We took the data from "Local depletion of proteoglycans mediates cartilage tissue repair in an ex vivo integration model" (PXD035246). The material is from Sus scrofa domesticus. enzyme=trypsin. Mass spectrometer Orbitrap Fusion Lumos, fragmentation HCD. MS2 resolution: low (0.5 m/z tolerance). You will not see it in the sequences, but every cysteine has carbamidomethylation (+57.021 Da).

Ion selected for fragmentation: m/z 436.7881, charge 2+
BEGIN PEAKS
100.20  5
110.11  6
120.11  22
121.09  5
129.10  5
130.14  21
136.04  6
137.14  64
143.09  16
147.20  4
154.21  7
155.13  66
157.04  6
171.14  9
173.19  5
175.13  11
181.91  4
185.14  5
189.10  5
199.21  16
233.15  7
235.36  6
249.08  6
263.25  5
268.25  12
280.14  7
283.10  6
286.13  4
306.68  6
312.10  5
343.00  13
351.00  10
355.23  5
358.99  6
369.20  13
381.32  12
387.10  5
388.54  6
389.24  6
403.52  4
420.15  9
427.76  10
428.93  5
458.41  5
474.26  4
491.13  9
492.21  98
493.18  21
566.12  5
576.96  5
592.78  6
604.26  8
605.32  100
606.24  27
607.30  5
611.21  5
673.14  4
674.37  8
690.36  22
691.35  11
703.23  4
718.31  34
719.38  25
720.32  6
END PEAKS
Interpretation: R[+10.0083]LPDLIK[+8.0142]
Probability correct: 99%
Matched intensity: 53%
Bond coverage: 4 of 6
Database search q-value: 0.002
Order taken from the database: R1-L2, P3-D4
Peak assignments:
BEGIN PEAKS
100.20  5 unassigned
110.11  6 unassigned
120.11  22 unassigned
121.09  5 unassigned
129.10  5 unassigned
130.14  21 unassigned
136.04  6 unassigned
137.14  64 y1-H2O
143.09  16 unassigned
147.20  4 unassigned
154.21  7 unassigned
155.13  66 y1
157.04  6 unassigned
171.14  9 unassigned
173.19  5 unassigned
175.13  11 unassigned
181.91  4 unassigned
185.14  5 unassigned
189.10  5 unassigned
199.21  16 unassigned
233.15  7 unassigned
235.36  6 unassigned
249.08  6 unassigned
263.25  5 b2-NH3
268.25  12 y2
280.14  7 b2
283.10  6 unassigned
286.13  4 unassigned
306.68  6 unassigned
312.10  5 unassigned
343.00  13 unassigned
351.00  10 unassigned
355.23  5 unassigned
358.99  6 unassigned
369.20  13 unassigned
381.32  12 y3
387.10  5 unassigned
388.54  6 unassigned
389.24  6 unassigned
403.52  4 unassigned
420.15  9 unassigned
427.76  10 precursor-H2O++
428.93  5 unassigned
458.41  5 unassigned
474.26  4 b4-H2O
491.13  9 unassigned
492.21  98 b4
493.18  21 b4 13C
566.12  5 unassigned
576.96  5 unassigned
592.78  6 unassigned
604.26  8 unassigned
605.32  100 b5
606.24  27 b5 13C
607.30  5 unassigned
611.21  5 unassigned
673.14  4 unassigned
674.37  8 unassigned
690.36  22 unassigned
691.35  11 unassigned
703.23  4 unassigned
718.31  34 b6
719.38  25 unassigned
720.32  6 unassigned
END PEAKS